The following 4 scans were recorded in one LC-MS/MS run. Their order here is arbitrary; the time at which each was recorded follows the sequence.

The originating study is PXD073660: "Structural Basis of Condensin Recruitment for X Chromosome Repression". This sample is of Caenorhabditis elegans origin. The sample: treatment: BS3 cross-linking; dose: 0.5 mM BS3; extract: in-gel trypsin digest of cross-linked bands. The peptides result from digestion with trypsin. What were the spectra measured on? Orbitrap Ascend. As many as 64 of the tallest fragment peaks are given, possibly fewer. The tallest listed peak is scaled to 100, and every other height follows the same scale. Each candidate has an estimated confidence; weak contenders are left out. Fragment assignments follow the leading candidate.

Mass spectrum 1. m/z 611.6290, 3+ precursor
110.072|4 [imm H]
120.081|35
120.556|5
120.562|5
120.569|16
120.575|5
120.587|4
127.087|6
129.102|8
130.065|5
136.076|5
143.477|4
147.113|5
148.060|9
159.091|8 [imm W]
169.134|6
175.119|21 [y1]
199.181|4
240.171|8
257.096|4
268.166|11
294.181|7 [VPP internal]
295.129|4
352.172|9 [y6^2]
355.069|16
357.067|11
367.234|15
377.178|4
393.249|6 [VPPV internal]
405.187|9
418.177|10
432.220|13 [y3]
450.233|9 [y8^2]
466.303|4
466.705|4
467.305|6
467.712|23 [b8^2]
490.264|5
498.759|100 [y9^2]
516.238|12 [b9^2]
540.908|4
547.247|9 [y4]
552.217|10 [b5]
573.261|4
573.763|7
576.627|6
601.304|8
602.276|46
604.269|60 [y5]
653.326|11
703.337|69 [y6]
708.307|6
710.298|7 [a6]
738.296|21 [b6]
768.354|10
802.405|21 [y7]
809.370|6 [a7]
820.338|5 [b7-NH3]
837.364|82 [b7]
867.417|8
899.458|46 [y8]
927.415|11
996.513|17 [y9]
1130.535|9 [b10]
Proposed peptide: NDNAHWVPPVVGDQER, 0.99
RT: 42.3 min

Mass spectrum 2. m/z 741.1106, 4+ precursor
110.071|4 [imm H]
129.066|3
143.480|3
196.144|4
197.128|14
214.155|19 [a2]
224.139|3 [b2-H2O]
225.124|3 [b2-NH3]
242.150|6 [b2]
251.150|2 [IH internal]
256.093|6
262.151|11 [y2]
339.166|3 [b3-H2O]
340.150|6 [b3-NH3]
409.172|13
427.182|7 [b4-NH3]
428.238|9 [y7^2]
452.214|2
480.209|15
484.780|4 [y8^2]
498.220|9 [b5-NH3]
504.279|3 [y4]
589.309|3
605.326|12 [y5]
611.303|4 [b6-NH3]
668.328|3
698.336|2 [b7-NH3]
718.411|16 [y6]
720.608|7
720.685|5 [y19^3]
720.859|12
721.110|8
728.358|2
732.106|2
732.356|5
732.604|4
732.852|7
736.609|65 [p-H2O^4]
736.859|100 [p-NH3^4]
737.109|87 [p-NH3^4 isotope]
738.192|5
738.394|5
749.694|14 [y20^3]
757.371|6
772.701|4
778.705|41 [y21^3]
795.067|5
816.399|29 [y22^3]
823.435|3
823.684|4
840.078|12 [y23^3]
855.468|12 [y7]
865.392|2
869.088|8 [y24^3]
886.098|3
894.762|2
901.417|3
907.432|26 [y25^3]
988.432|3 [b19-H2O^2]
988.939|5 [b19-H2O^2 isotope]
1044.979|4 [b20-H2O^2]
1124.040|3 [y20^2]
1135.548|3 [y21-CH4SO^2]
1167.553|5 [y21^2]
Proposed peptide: QIDSALSSGTVM[+15.9949]RDSNGEEIHLTLESR, 0.99
RT: 47.4 min

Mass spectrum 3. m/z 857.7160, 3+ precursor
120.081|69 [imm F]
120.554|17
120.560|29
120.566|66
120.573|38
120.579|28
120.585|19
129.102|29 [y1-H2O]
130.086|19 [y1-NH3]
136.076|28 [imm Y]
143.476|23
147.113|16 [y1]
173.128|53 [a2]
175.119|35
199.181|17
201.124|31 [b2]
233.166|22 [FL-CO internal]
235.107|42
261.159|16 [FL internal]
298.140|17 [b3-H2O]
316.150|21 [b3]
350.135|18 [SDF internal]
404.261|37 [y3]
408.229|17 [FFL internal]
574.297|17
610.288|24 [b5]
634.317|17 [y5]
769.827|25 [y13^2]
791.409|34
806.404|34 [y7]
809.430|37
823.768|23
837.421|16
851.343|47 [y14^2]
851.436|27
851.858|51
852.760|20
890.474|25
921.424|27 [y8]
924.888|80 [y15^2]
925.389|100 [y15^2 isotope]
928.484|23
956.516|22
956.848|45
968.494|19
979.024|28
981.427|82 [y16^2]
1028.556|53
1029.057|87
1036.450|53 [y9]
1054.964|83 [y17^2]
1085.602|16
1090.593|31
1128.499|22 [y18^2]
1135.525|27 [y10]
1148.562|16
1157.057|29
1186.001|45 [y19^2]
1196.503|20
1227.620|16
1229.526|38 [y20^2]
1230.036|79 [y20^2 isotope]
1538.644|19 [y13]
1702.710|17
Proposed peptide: ISDFFLFYC[+57.0215]DQVDDATDDTRK, 0.99
RT: 60.2 min

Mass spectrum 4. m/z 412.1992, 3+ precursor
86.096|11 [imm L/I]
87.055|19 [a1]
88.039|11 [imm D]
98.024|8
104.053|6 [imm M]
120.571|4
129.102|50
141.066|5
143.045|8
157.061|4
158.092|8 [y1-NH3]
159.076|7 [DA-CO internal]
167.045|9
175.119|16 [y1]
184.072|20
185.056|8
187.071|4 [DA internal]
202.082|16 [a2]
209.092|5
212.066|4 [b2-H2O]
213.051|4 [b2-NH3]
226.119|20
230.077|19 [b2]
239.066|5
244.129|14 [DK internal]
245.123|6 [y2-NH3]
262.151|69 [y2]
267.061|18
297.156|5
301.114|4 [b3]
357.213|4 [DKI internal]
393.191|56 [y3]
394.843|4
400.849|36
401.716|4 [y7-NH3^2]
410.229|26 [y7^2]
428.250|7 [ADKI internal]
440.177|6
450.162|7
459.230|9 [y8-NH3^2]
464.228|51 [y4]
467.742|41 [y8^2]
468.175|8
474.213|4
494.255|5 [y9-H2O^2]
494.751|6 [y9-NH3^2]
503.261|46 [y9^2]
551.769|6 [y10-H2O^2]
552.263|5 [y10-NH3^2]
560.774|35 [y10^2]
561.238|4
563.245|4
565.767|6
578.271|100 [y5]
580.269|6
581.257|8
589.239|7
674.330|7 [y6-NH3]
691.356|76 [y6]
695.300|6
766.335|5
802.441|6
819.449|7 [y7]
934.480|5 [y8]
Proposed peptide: NDADKINAMSR, 0.99
RT: 18.5 min